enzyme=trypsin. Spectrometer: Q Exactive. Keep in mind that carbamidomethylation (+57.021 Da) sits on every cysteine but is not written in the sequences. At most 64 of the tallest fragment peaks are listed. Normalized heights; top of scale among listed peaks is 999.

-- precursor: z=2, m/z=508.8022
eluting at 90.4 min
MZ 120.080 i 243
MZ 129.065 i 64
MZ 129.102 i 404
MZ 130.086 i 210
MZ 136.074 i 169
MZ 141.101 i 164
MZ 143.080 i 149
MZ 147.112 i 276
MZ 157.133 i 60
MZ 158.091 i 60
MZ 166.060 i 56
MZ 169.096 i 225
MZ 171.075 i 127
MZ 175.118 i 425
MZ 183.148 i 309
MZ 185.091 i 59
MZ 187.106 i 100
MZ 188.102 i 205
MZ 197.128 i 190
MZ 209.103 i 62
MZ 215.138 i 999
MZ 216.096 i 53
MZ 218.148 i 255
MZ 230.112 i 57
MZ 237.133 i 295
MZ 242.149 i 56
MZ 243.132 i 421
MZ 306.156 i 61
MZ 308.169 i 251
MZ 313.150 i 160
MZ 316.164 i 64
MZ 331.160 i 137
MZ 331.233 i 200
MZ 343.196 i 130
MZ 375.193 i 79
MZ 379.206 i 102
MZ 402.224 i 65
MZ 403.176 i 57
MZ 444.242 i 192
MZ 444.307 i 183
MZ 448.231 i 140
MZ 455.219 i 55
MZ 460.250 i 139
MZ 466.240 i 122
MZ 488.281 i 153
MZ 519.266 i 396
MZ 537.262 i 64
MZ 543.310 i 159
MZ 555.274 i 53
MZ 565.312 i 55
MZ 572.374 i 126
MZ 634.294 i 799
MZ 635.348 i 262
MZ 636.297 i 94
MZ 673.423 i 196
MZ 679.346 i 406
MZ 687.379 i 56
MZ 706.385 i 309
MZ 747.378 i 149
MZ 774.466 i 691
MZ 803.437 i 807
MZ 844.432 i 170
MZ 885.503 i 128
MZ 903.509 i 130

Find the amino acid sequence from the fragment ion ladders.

Precursor at m/z 508.8022 and 2+, hence neutral mass 1015.590 Da.

y ladder, read from the C-terminal end, beginning with water plus a proton (19.018):
y1 147.112: +128.094 = K
y2 218.148: +71.036 = A
y3 331.233: +113.085 = L/I
y5 572.374: +241.141 = possibly L/I + Q (order not shown)
y6 673.423: +101.049 = T
y7 774.466: +101.043 = T
y8 903.509: +129.043 = E
Going from the last y ion to the whole peptide (MH+): 113.09 = L/I

These steps get as far as LETT[241.141 Da]LAK, leaving the gaps open. I and L are not distinguished.

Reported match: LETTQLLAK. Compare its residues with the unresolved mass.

QL weighs 241.143, for the gap of 241.141.
Its calculated mass is 1015.591 Da, and the precursor gives 1015.590.

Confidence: 99%
Fragment assignments: 147.112: y1, 218.148: y2, 331.233: y3, 572.374: y5, 673.423: y6, 774.466: y7, 903.509: y8, 243.132: b2, 129.102: y1-H2O, 130.086: y1-NH3, 885.503: y8-H2O, 555.274: b5-H2O, 215.138: a2, 331.160: int TTQ, 343.196: int TQL, 444.242: int TTQL
Further peaks fit a co-eluting peptide: NTPAFLAER/2 at m/z 509.77, with 175.118: y1, 216.096: b2, 313.150: b3, 488.281: y4, 635.348: y5, 706.385: y6, 803.437: y7